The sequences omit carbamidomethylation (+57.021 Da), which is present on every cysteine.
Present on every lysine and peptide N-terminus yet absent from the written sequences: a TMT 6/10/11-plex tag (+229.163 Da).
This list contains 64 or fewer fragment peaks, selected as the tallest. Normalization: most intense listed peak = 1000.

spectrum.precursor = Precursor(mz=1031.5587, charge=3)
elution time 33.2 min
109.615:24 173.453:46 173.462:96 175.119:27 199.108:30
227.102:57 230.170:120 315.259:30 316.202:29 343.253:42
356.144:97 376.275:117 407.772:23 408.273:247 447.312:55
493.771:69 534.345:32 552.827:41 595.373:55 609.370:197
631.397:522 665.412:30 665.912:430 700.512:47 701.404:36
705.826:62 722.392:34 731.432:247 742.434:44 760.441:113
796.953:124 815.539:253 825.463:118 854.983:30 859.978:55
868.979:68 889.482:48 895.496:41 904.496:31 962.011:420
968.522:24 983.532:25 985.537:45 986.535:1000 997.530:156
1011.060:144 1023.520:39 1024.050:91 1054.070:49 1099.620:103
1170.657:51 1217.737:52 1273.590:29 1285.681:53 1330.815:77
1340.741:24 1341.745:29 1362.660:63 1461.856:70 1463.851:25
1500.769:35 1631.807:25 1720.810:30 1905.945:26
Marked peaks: y7 at 986.535, y4 at 631.397, b8(2+) at 665.912, b14(2+) at 962.011, b3 at 815.539, b3(2+) at 408.273, b9(2+) at 731.432, b7(2+) at 609.370, b15(2+) at 997.530, b10(2+) at 796.953, whole tag at 230.170, b11(2+) at 825.463, y1 at 376.275, y5 at 760.441, y8 at 1099.620, int PEE at 356.144, b8 at 1330.815, b9 at 1461.856, y7(2+) at 493.771, b12(2+) at 868.979, int PE at 227.102, b12-H2O(2+) at 859.978, y2 at 447.312, y10 at 1285.681, b7 at 1217.737, y9 at 1170.657, b16(2+) at 1054.070, y6 at 889.482, b2 at 700.512, y5-H2O at 742.434, b1 at 343.253, b6(2+) at 552.827, b13-H2O(2+) at 895.496, y13 at 1500.769, y3 at 534.345, b13(2+) at 904.496, int PE-CO at 199.108, a1 at 315.259, y4(2+) at 316.202, y14 at 1631.807, y7-H2O at 968.522
Match: IKN[+0.9840]GMTLLMMGSADALPEEPSAK (very high)
Mods: deamidation on N3; Formula: C126[13C]12H233N28[15N]3O41S3; Calculated mass: 3091.6576 Da; Mass error: -1.1 ppm; Cleavages seen: 20 of 22; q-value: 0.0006; Protein match: Ubiquitin carboxyl-terminal hydrolase 14 (USP14, P54578); Position in protein: 63-85; Measured neutral mass: 3091.654 Da; Residues the ladder does not order: G4-T6

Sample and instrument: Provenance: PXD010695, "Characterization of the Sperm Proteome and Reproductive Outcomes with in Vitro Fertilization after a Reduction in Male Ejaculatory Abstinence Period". Derived from Homo sapiens. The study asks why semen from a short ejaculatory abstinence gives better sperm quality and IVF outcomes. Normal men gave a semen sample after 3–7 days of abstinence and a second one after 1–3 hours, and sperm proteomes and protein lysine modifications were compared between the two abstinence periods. Experimental condition: material: sperm from semen; clinical group: normal. Peptides were generated by digestion with trypsin. For these measurements the instrument was Orbitrap Fusion and fragmentation was done by HCD.